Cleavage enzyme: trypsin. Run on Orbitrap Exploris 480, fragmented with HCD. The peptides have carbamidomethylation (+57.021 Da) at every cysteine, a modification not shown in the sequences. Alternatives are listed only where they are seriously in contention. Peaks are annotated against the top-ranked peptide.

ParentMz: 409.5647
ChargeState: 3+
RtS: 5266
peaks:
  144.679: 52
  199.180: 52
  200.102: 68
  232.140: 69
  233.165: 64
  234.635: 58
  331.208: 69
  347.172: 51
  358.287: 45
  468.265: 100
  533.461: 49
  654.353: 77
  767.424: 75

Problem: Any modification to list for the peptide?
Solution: No modifications to list.

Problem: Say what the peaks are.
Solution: y2 +GR = 232.140 | y3 +V = 331.208 | y4 +H = 468.265 | y4 2+ = 234.635 | y5 +W = 654.353 | y6 +L = 767.424 | a2 = 233.165 | internal AQ = 200.102 | internal FAQ = 347.172

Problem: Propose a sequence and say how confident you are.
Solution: IFAQLWHVGR
Confidence: 99%

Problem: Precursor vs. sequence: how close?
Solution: We calculate m/z 409.5646, so the error is +0.2 ppm.

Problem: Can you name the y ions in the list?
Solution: y2, y3, y4, y5 and y6.